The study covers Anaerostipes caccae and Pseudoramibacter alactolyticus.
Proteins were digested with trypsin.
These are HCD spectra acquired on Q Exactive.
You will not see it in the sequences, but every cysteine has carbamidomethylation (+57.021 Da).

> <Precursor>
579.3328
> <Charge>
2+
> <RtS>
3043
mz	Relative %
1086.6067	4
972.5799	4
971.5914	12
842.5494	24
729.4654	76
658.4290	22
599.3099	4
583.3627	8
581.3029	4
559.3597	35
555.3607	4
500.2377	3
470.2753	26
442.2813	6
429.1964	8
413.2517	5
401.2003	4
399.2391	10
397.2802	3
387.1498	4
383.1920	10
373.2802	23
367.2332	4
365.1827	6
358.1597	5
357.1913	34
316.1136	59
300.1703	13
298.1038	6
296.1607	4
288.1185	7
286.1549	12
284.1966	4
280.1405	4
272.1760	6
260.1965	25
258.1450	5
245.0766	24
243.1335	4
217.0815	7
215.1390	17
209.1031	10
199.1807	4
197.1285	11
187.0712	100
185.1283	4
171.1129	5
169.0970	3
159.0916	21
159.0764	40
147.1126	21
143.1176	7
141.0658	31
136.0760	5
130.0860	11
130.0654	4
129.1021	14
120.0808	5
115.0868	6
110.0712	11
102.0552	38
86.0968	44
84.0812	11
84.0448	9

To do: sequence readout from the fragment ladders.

The precursor appears at m/z 579.3328 with charge 2+; its neutral mass is 1156.651 Da.

For the y series, read from the C-terminus and start from water plus a proton (19.018):
y1 147.1126: +128.0948 = K
y2 260.1965: +113.0839 = L/I
y3 373.2802: +113.0837 = L/I
y4 559.3597: +186.0795 = W
y5 658.4290: +99.0693 = V
y6 729.4654: +71.0364 = A
y7 842.5494: +113.0840 = L/I
y8 971.5914: +129.0420 = E
MH+ exceeds the last y ion by 186.07, corresponding to a gap (could be W, or A + D, or E + G, in either order)

b ions read from the N-terminal end; the starting point is a proton (1.007):
b ion 187.0712: +186.0639 = a gap (could be W, or A + D, or E + G, in either order)
b ion 316.1136: +129.0424 = E
b ion 429.1964: +113.0828 = L/I
b ion 500.2377: +71.0413 = A

That gives [gap 186.0639]ELAVWLLK; these steps do not settle the rest. L stands for leucine or isoleucine, which have the same mass.

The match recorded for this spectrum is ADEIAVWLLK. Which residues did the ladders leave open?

The gap of 186.0639 is AD, calculated 186.064.
The whole peptide comes to 1156.649 Da, against 1156.651 measured.

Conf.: confident
Assignments: 187.07 -> b2 | 729.47 -> y6 | 316.11 -> b3 | 86.10 -> imm L/I | 159.08 -> a2 | 102.06 -> imm E | 559.36 -> y4 | 357.19 -> internal-AVW | 470.28 -> internal-IAVW | 260.20 -> y2 | 245.08 -> internal-DE | 842.55 -> y7 | 373.28 -> y3 | 658.43 -> y5 | 159.09 -> imm W | 147.11 -> y1 | 215.14 -> internal-EI-CO | 129.10 -> y1-H2O | 300.17 -> internal-WL | 971.59 -> y8 | 286.15 -> internal-VW | 84.08 -> imm K-NH3 | 130.09 -> y1-NH3 | 399.24 -> internal-VWL | 84.04 -> imm E-H2O | 429.20 -> b4 | 143.12 -> internal-AV-CO | 288.12 -> a3 | 217.08 -> internal-DE-CO | 272.18 -> internal-WL-CO | 298.10 -> b3-H2O | 413.25 -> internal-WLL | 171.11 -> internal-AV | 358.16 -> internal-DEI | 284.20 -> internal-IAV | 243.13 -> internal-EI | 401.20 -> a4 | 185.13 -> internal-IA | 500.24 -> b5